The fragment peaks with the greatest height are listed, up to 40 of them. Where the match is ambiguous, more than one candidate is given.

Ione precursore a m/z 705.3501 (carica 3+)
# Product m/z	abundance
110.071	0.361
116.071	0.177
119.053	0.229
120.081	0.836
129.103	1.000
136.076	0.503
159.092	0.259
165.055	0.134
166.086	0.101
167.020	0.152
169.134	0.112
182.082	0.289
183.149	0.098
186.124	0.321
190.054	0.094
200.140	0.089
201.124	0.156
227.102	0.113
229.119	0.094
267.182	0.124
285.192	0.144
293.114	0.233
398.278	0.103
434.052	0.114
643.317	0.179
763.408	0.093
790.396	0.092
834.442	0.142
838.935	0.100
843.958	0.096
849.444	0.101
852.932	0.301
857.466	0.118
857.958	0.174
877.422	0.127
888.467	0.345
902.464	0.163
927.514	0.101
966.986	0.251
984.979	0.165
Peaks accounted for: {"182.08": "y1 +Y", "643.32": "b6", "790.40": "b7 +F", "877.42": "b8 +S", "852.93": "b15^2", "902.46": "b16^2 +V", "966.99": "b17^2 +E", "293.11": "y2-H2O", "120.08": "Imm-F", "136.08": "Imm-Y"}
Proposed sequence: DRGVNTFSPEGRLFQVEY
How sure: good, 90%
Error: +2.6 ppm; Share of listed intensity explained: 35%; Bond coverage: 6 of 17; Organism: Homo sapiens

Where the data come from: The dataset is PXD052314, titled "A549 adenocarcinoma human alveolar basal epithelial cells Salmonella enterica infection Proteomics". Species in the dataset: Escherichia coli and Homo sapiens. The peptides went into the measurement without being digested by a protease. Spectra were acquired by HCD fragmentation; the instrument was Orbitrap Exploris 480.